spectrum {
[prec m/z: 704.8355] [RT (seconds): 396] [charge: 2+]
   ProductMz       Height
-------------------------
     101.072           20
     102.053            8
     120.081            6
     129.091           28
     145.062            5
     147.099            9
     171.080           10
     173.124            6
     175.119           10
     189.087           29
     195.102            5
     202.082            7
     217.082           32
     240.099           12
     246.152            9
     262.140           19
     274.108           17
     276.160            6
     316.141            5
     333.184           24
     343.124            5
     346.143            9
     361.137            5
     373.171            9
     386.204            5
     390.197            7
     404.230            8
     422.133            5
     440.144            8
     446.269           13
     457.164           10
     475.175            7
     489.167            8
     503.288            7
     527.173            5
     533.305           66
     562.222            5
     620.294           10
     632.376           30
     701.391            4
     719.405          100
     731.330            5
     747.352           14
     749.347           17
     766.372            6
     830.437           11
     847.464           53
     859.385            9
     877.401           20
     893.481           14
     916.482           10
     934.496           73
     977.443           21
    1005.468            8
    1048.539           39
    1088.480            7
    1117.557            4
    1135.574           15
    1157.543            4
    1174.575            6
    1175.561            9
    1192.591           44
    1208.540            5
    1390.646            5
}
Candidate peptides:
1. SEGSNSQSVSLSAR (99%)
Chemical formula: C54H93N19O25 | Calculated mass: 1407.6590 Da | Mass error: -1.8 ppm | Matched intensity: 66% | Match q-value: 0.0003 | Measured neutral mass: 1407.656 Da | Order not shown by the fragments: S1-E2
What each peak is: 175.12 = y1 +R | 246.15 = y2 +A | 333.18 = y3 +S | 446.27 = y4 +L | 533.31 = y5 +S | 632.38 = y6 +V | 719.41 = y7 +S | 847.46 = y8 +Q | 934.50 = y9 +S | 1048.54 = y10 +N | 1135.57 = y11 +S | 1192.59 = y12 +G | 217.08 = b2 +SE | 274.11 = b3 +G | 361.14 = b4 +S | 475.18 = b5 +N | 701.39 = y7-H2O | 830.44 = y8-NH3 | 916.48 = y9-H2O | 1117.56 = y11-H2O | 1174.58 = y12-H2O | 1175.56 = y12-NH3 | 343.12 = b4-H2O | 457.16 = b5-H2O | 189.09 = a2 | 145.06 = int. GS | 202.08 = int. SN | 101.07 = Q immonium

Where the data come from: Proteins were digested with trypsin.